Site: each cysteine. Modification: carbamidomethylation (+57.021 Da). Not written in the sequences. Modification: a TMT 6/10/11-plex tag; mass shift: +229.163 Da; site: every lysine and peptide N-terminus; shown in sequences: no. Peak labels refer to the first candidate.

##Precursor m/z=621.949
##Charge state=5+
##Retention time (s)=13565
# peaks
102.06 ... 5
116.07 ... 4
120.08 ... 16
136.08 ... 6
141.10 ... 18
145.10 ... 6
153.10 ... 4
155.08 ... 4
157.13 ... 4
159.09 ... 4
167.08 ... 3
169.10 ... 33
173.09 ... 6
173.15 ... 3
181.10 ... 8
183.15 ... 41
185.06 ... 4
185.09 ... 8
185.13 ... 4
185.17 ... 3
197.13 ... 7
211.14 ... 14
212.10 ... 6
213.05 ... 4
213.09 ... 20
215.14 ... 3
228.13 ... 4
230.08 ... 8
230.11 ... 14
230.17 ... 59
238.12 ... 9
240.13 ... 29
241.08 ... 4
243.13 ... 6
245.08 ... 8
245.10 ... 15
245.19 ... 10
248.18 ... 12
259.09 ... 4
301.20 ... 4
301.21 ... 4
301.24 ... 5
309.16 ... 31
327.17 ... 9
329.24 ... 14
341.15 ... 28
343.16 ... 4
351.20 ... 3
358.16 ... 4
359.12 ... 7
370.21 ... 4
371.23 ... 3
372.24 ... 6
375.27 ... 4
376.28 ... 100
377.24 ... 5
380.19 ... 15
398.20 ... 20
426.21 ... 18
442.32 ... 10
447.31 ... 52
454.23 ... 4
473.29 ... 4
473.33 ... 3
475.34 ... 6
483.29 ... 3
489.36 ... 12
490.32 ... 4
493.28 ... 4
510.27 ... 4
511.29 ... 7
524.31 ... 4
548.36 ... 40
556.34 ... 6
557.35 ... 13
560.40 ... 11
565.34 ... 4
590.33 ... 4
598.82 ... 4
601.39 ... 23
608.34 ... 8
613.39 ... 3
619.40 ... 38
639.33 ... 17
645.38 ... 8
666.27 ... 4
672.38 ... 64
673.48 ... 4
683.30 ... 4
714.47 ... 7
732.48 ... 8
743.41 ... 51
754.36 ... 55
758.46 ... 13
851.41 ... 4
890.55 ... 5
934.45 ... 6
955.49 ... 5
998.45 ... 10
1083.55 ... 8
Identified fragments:
m/z 102.06: Imm-E
m/z 212.10: int AAS-H2O
m/z 230.11: int AAS
m/z 230.17: cleaved tag
m/z 240.13: int PAA
m/z 301.20: y(4)-H2O^2
m/z 301.24: a(1)
m/z 327.17: int PAAS
m/z 329.24: b(1)
m/z 341.15: int PDQ
m/z 343.16: int LND
m/z 358.16: int DEL
m/z 359.12: int NDE
m/z 376.28: y(1)
m/z 398.20: int PAASA
m/z 442.32: b(2)
m/z 447.31: y(2)
m/z 454.23: int PDQL
m/z 511.29: int PAASAI
m/z 548.36: y(3)
m/z 556.34: y(10)-H2O^2
m/z 557.35: b(3)
m/z 565.34: y(10)^2
m/z 601.39: y(4)-H2O
m/z 619.40: y(4)
m/z 672.38: b(4)
m/z 683.30: int PDQLND
m/z 714.47: y(5)-H2O
m/z 732.48: y(5)
m/z 743.41: b(5)
m/z 890.55: y(7)
m/z 955.49: b(7)
m/z 1083.55: b(8)
Matches:
* VLDDAPDQLNDELVPIPAASAIATAK: secure
Backbone bonds with an ion: 14 of 25; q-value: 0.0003; Precursor neutral mass: 3104.709 Da

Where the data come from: Sample organism: Emiliania huxleyi. For digestion, trypsin was used. Recorded with HCD fragmentation (instrument: Q Exactive HF).